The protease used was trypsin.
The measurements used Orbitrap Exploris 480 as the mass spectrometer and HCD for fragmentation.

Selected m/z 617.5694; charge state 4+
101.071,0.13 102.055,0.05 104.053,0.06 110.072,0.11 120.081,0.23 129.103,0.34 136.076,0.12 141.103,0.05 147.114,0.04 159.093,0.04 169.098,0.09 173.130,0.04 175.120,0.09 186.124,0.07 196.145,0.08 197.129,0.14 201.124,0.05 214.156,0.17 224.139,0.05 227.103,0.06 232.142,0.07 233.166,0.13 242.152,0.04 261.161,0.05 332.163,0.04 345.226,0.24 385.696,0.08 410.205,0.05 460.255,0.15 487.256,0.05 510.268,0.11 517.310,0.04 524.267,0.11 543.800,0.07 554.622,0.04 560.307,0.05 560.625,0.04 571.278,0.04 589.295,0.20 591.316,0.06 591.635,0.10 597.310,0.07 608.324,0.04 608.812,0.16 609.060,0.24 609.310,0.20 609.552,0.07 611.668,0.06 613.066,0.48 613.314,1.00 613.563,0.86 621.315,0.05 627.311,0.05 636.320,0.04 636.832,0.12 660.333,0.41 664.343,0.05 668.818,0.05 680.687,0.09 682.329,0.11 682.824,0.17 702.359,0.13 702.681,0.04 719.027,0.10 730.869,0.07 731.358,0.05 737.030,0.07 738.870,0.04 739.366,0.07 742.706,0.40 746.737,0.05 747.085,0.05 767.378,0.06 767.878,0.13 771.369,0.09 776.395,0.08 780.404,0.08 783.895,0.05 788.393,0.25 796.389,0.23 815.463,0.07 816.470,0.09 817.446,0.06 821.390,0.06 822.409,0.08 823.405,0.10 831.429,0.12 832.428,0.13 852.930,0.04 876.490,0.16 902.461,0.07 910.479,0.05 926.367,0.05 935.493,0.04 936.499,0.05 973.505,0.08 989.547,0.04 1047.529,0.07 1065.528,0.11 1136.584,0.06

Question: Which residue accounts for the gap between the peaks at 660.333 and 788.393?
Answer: The residue mass of glutamine (Q) is 128.059, which matches the gap of 128.060.

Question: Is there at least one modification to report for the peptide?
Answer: Negative.

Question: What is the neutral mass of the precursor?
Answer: 2466.248 Da, which is the difference m/z − 1.00728 multiplied by 4.

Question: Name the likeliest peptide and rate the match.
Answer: QLADTLREHMGELGKQAEDIGR 0.99

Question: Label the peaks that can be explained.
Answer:
101.071  a1
102.055  E immonium
104.053  M immonium
110.072  H immonium
175.120  y1
186.124  internal-GK
214.156  a2
224.139  b2-H2O
232.142  y2
242.152  b2
345.226  y3
385.696  y7-H2O++
410.205  b4-H2O
460.255  y4
487.256  y9++
524.267  b9-NH3++
543.800  y10++
560.625  b15+++
571.278  y5-H2O
589.295  y5
608.324  y11++
609.310  y16+++
613.066  precursor-H2O++++
613.314  precursor-NH3++++
613.563  precursor-NH3++++ 13C
636.832  y12++
660.333  y6
680.687  y18+++
682.329  b12-H2O++
682.824  b12-NH3++
702.359  y13++
719.027  y19+++
738.870  b13-H2O++
739.366  b13-NH3++
742.706  y20+++
767.378  b14-H2O++
767.878  b14-NH3++
771.369  y7-NH3
776.395  b14++
780.404  y21+++
788.393  y7
831.429  b15-H2O++
910.479  b8-NH3
973.505  y9
1047.529  b9-NH3